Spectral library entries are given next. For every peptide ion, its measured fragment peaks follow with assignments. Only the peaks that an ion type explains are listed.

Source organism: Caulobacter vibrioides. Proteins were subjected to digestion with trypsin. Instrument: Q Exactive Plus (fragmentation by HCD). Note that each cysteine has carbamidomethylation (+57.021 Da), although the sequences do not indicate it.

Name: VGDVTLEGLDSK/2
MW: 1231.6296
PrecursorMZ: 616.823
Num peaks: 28
86.10 42 Imm-L/I
129.10 28 a2
147.11 7 y1
157.10 27 b2
171.11 3 internal-GL
187.11 32 internal-DV-CO
187.14 35 internal-TL-CO
201.12 9 internal-VT
215.10 6 internal-DV
215.14 10 internal-TL
216.13 3 y2-H2O
234.14 35 y2
243.13 3 internal-LE
244.13 7 a3
272.12 100 b3
324.66 10 y6++
349.17 18 y3
373.17 8 internal-GDVT
415.18 4 internal-EGLD
462.26 7 y4
519.28 32 y5
630.31 11 y6-H2O
648.32 28 y6
761.40 34 y7
862.45 59 y8
961.51 11 y9
1076.55 13 y10
1133.57 23 y11
Reliability: 99%

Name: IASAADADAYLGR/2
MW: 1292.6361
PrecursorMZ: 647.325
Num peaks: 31
112.09 4 Imm-R-NH3
131.08 28 internal-AS-CO
136.08 5 Imm-Y
141.07 5 internal-AS-H2O
157.13 97 a2
159.08 50 internal-AS
175.12 19 y1
185.13 96 b2
187.07 6 internal-AD
212.10 18 internal-ASA-H2O
230.11 32 internal-ASA
232.14 16 y2
254.15 32 b3-H2O
258.11 14 internal-AAD
272.16 25 b3
301.15 17 internal-ASAA
325.19 23 b4-H2O
343.20 5 b4
345.14 5 internal-SAAD
345.22 15 y3
350.14 4 internal-DAY
508.29 15 y4
579.32 60 y5
638.32 5 parent-H2O++
694.35 45 y6
765.39 60 y7
880.41 88 y8
951.45 90 y9
1022.49 35 y10
1109.52 100 y11
1180.55 29 y12
Reliability: 99%

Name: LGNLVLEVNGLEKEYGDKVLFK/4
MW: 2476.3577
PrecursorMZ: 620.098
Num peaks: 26
171.11 12 b2
172.07 25 internal-GN
185.17 43 internal-LV-CO
200.14 8 internal-NL-CO
213.16 24 internal-LV
215.14 11 internal-LE-CO
228.13 14 internal-NL
243.13 29 internal-LE
257.16 9 a3
285.16 100 b3
294.18 23 y2
327.20 10 internal-NLV
342.20 7 internal-VLE
370.24 15 a4
384.22 8 internal-GNLV
398.24 8 b4
407.26 13 y3
497.30 8 b5
678.37 8 y11++
763.41 14 y13++
820.44 31 y14++
869.97 34 y15++
934.50 38 y16++
991.03 33 y17++
991.54 46 y17++ 13C
1098.57 9 y9
Reliability: 99%